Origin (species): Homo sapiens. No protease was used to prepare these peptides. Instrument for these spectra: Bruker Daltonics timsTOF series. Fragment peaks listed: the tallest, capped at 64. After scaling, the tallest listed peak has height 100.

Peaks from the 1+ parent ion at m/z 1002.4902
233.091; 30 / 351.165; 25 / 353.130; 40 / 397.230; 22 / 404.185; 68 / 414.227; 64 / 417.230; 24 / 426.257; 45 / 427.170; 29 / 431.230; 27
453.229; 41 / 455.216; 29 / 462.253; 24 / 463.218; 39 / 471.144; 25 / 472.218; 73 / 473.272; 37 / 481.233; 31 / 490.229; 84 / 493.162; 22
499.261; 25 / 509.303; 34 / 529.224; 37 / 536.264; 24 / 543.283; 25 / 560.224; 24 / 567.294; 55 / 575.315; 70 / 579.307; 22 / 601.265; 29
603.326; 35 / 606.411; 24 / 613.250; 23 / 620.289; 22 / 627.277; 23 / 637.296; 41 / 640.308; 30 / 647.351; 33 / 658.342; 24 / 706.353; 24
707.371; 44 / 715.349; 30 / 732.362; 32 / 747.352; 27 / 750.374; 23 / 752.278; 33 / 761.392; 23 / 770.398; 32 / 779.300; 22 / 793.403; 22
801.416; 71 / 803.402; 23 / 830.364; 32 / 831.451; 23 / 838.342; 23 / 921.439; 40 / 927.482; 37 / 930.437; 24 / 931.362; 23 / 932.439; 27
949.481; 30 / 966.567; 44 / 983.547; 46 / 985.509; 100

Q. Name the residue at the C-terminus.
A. F (phenylalanine).

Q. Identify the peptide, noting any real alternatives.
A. {"TMIGSIFSF": "high"}

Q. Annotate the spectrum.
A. b2 233.091, b5-18 472.218, b5 490.229, a6 575.315, b6 603.326, b7-18 732.362, b7 750.374, y7 770.398

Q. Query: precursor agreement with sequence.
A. Since the calculated m/z is 1002.4965, the error works out to -6.3 ppm.

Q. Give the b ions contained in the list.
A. b2, b5, b6 and b7.